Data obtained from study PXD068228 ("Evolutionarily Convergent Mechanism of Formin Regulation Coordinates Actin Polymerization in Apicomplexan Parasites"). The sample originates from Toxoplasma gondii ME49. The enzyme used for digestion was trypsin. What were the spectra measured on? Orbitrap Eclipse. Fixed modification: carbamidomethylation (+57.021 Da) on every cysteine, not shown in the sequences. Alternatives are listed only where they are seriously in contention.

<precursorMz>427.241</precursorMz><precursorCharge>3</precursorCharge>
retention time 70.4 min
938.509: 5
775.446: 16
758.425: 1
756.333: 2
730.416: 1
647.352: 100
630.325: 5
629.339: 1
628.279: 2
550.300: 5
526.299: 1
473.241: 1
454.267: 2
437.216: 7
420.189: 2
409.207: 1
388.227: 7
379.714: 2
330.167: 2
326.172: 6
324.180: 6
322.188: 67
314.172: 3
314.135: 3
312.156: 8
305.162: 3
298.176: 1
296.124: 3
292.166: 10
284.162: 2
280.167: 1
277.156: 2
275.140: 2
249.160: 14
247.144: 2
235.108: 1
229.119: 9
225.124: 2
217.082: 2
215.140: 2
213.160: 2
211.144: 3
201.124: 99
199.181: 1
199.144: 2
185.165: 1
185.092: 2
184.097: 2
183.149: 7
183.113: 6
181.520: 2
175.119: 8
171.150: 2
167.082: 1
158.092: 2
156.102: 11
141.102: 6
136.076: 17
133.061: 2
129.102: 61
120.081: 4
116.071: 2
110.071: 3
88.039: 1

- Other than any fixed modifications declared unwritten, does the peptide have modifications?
  No, there is none to report.

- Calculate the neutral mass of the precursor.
  The value is 1278.701 Da, the product of (m/z − 1.00728) and 3.

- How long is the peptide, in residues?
  10 amino acid residues.

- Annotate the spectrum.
  y(1) (175.12), y(2) (322.19), y(3) (437.22), y(4) (550.30), y(5) (647.35), y(5)^2 (324.18), y(6) (775.45), y(6)^2 (388.23), y(7) (938.51), y(8)^2 (526.30), b(2) (229.12), b(6) (730.42), y(1)-NH3 (158.09), y(2)-NH3 (305.16), y(3)-NH3 (420.19), y(5)-H2O (629.34), y(5)-NH3 (630.33), y(6)-NH3 (758.43), y(6)-NH3^2 (379.71), a(1) (88.04), a(2) (201.12), internal-PI-CO (183.15), internal-PI (211.14), internal-LY-CO (249.16), internal-LY (277.16), internal-YK (292.17), internal-PID (326.17), internal-KPID (454.27), internal-PIDF (473.24), immonium F (120.08), immonium Y (136.08)

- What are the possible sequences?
  1. DILYKPIDFR	0.99